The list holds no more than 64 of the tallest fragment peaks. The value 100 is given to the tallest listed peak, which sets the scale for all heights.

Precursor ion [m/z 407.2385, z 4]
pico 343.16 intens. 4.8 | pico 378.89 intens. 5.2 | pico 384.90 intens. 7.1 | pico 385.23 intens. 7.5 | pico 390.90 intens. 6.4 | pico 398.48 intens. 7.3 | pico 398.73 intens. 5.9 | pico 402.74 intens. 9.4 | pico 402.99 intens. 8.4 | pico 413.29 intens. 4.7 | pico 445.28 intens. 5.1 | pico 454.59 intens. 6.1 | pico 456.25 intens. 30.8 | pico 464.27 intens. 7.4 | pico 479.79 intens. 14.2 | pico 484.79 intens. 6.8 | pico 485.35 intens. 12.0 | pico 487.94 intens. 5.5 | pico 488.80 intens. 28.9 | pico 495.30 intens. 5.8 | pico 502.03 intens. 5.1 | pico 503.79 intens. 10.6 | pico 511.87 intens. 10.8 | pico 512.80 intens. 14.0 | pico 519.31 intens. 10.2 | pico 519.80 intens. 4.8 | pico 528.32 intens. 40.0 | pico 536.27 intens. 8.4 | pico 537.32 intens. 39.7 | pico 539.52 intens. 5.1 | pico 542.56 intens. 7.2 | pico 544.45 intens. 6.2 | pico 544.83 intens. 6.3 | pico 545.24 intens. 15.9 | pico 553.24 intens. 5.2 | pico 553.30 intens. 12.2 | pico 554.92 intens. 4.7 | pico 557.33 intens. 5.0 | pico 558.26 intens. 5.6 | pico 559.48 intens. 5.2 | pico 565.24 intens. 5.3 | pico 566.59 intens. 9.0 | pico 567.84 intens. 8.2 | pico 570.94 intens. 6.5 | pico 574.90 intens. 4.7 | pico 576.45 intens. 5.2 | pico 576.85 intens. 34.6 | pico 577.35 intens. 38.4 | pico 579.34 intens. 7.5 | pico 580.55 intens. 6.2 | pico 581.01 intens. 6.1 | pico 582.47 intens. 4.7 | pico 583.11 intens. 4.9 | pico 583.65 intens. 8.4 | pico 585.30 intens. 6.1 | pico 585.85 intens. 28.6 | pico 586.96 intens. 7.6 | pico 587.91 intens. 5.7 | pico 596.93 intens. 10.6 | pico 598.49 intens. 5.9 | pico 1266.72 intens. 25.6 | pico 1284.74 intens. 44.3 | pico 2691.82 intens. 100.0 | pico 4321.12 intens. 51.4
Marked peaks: 343.16 = internal-DIN | 390.90 = y10³⁺ | 402.74 = precursor-H2O⁴⁺ | 402.99 = precursor-H2O⁴⁺ iso1 | 445.28 = y7²⁺ | 456.25 = b4 | 479.79 = y8-H2O²⁺ | 485.35 = y4 | 488.80 = y8²⁺ | 528.32 = y9-H2O²⁺ | 536.27 = b5-NH3 | 537.32 = y9²⁺ | 553.30 = b5 | 558.26 = internal-PPSFE | 576.85 = y10-H2O²⁺ | 577.35 = y10-H2O²⁺ iso1 | 585.85 = y10²⁺ | 1266.72 = y11-H2O | 1284.74 = y11
Top candidate: IDINPPSFEKPLKK
Confidence: strong, 90%
Lower-ranked matches: nothing close
Calculated mass: 1624.9188 Da
Error: +3.7 ppm
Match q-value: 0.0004
Source protein: Spore coat protein-manganese catalase (cotG, Q186C1)
Species: Clostridioides difficile
Residues the ladder does not order: I1-I3, F8-K10, P11-K14

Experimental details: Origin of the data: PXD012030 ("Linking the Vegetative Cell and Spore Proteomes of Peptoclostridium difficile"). Sample species: Clostridioides difficile 630. Peptides were generated by digestion with trypsin.